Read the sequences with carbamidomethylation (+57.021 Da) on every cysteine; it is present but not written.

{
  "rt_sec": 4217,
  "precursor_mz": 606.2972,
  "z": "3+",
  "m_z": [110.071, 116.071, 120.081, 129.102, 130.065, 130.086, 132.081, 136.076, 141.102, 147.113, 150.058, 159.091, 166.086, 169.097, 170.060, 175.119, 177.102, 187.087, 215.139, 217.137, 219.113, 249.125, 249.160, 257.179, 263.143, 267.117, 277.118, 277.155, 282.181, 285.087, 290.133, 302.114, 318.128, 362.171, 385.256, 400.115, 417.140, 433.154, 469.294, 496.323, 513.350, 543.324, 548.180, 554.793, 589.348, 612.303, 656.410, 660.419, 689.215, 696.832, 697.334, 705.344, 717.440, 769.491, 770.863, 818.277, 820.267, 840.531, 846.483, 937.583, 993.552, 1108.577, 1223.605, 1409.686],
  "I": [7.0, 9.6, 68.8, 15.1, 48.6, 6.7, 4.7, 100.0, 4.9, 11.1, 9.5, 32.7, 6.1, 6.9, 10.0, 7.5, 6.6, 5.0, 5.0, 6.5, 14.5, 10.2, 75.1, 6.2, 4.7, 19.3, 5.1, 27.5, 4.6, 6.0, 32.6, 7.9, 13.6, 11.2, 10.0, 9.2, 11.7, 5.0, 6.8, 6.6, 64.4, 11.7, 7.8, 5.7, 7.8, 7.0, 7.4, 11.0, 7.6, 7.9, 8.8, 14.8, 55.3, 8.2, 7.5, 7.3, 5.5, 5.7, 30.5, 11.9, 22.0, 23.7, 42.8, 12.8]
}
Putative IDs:
  IYMWDDFEGFPLRK	99%
Elemental formula: C87H121N19O22S; Monoisotopic mass: 1815.8654 Da; Precursor error: +2.4 ppm; Matched intensity: 72%; Bond coverage: 10 of 13; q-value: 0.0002
What each peak is:
136.08	immonium Y
249.16	a2
120.08	immonium F
513.35	y4
717.44	y6
1223.61	y10
159.09	immonium W
290.13	int(MW-CO)
846.48	y7
277.16	b2
1108.58	y9
993.55	y8
129.10	y1-H2O
705.34	y11++
318.13	int(MW)
1409.69	y11
417.14	int(WDD)
147.11	y1
660.42	y5
249.13	int(FE-CO)
697.33	y11-NH3++ isotope
302.11	int(WD)
696.83	y11-NH3++
548.18	int(MWDD)
770.86	y12++
612.30	y10++
130.09	y1-NH3
496.32	y4-NH3
257.18	y4++
554.79	y9++
277.12	int(FE)
433.15	int(MWD)

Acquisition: Proteolytic enzyme: trypsin. Instrument used: Orbitrap Exploris 480. Fragmentation used: HCD.